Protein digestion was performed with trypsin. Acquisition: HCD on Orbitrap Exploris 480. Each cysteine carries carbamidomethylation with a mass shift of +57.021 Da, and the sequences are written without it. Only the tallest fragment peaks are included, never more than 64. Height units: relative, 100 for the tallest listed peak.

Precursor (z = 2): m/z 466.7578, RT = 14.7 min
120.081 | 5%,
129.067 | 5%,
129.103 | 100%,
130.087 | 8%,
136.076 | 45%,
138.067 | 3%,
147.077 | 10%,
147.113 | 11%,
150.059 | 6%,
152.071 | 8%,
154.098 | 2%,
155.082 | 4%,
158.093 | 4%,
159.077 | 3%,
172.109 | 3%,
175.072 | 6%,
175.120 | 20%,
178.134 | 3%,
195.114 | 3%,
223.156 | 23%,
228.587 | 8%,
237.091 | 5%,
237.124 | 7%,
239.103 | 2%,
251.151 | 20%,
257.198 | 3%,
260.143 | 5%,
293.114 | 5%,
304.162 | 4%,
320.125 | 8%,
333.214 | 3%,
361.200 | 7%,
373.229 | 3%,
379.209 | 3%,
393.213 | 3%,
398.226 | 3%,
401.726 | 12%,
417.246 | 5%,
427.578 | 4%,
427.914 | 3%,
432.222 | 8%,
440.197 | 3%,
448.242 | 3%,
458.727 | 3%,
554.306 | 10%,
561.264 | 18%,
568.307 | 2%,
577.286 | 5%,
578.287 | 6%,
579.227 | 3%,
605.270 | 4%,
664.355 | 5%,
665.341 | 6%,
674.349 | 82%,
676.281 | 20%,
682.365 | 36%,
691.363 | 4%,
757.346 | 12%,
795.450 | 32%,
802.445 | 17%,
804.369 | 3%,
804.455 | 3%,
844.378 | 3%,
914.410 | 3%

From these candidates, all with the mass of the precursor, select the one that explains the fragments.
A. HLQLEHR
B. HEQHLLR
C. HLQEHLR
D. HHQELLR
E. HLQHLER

E fits best. Matched b and y ions stand at 7 for A, 3 for B, 7 for C, 3 for D and 9 for E.

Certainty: 98%
Peak identities:
158.093	y1-NH3
175.120	y1
223.156	a2
251.151	b2
304.162	y2
361.200	b3-H2O
379.209	b3
398.226	y6²⁺
417.246	y3
554.306	y4
664.355	y5-H2O
665.341	y5-NH3
682.365	y5
795.450	y6